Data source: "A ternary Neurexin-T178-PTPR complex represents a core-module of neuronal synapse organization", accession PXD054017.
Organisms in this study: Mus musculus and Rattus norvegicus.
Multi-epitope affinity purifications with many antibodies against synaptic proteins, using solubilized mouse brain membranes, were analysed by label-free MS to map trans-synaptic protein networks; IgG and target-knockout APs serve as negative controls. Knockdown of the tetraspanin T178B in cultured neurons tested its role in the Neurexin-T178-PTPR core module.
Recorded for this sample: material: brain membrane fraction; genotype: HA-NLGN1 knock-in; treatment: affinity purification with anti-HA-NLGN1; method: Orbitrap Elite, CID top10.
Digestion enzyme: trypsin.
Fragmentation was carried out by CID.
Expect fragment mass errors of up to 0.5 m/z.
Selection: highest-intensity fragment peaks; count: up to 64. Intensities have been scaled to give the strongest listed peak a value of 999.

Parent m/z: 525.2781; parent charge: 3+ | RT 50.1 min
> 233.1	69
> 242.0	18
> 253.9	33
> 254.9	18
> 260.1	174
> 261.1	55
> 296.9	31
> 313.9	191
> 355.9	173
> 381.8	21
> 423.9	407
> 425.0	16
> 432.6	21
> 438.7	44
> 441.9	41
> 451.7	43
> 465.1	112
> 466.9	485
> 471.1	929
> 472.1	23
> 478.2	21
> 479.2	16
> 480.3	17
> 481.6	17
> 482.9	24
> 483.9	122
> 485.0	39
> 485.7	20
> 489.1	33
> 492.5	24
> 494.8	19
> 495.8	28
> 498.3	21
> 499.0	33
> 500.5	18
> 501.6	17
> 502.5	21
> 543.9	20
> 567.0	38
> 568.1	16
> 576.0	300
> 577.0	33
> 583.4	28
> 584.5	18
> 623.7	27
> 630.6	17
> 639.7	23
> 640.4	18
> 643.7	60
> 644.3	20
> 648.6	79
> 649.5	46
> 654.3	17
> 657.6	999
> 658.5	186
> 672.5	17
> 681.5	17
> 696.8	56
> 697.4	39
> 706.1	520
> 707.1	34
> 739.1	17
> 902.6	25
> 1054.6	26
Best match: YPYTFGGGTKLEIK [0.99]
Mods: none
Chemical formula: C75H112N16O21
Theoretical neutral mass: 1572.8188 Da
Error: -4.0 ppm
Bond coverage: 5 of 13
Measured neutral mass: 1572.812 Da
Peptide ends: one end was not made by the enzyme
Stretches of unproven order: T4-F5, G6-E12, I13-K14
What each peak is: y12^2+ 657.6 | y13^3+ 471.1 | y13^2+ 706.1 | y11^2+ 576.0 | y2 260.1 | y13-18^3+ 465.1 | a2 233.1 | y9^2+ 451.7 | y9 902.6